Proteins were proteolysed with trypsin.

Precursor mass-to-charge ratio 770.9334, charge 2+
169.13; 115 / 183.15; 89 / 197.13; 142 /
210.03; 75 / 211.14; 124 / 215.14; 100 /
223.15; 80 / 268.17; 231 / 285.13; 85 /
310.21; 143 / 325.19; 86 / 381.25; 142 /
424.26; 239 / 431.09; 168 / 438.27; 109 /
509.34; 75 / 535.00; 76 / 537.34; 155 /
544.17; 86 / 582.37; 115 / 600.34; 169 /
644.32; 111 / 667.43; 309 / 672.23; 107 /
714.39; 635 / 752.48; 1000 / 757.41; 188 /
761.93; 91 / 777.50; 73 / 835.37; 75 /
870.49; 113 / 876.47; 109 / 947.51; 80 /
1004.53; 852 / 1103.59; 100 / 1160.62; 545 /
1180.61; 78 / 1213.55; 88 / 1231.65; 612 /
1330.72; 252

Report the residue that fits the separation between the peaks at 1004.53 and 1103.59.
Between the peaks lies a gap of 99.06, matching valine (V), for which the residue mass is 99.07.

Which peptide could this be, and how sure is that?
IPVAGVGAELITDSAK
ID confidence: confident, 99%

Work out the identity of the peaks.
| m/z | ion |
|---|---|
| 169.13 | int. PV-CO |
| 183.15 | a2 |
| 197.13 | int. PV |
| 211.14 | b2 |
| 215.14 | int. IT |
| 268.17 | int. PVA |
| 310.21 | b3 |
| 325.19 | int. PVAG |
| 381.25 | b4 |
| 424.26 | int. PVAGV |
| 438.27 | b5 |
| 509.34 | a6 |
| 537.34 | b6 |
| 714.39 | y15^2 |
| 761.93 | precursor-H2O^2 |
| 876.47 | y8 |
| 947.51 | y9 |
| 1004.53 | y10 |
| 1103.59 | y11 |
| 1160.62 | y12 |
| 1231.65 | y13 |
| 1330.72 | y14 |

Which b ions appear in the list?
b2, b3, b4, b5 and b6.

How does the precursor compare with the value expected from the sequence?
Referenced to the computed m/z of 770.9327, the error is +0.9 ppm.

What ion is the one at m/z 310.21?
m/z 310.21 is due to b3, that is, the first 3 residues (IPV), charge 1+.

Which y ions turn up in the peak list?
y8, y9, y10, y11, y12, y13, y14 and y15.